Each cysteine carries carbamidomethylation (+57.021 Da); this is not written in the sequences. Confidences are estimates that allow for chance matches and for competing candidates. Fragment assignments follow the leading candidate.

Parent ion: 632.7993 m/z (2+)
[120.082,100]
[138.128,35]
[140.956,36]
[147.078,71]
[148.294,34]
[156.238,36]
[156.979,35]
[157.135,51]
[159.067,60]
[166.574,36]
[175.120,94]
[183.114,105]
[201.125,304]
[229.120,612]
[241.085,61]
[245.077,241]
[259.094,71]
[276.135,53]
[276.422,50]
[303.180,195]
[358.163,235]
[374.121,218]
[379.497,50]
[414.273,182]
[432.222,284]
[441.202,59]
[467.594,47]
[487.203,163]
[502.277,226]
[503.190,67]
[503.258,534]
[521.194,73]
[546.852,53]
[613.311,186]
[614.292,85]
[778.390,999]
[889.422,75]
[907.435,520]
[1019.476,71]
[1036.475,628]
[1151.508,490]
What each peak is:
imm. F: 120.082
y1: 175.120
a2: 201.125
b2: 229.120
EE-H2O internal: 241.085
DE internal: 245.077
EE internal: 259.094
FQ internal: 276.135
y2: 303.180
b3: 358.163
DEE internal: 374.121
y3: 432.222
b4: 487.203
y4: 503.258
DEEF internal: 521.194
y5-NH3: 614.292
y6: 778.390
y7-H2O: 889.422
y7: 907.435
y8: 1036.475
y9: 1151.508
Assignment: LDEEFQAQ(+0.98)QR (confidence 95%)
Modifications: deamidation on Q8
Theoretical neutral mass: 1263.5731 Da
Precursor error: +8.6 ppm
Explained intensity: 80%
Bonds covered: 8 of 9
Protein match: Tigger transposable element-derived protein 4 (TIGD4, Q8IY51)
Organism: Homo sapiens
Observed mass: 1263.584 Da
Order not shown by the fragments: F5-Q6

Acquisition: Sampled organism(s): Homo sapiens. Proteins were subjected to digestion with trypsin. Dissociation method: HCD.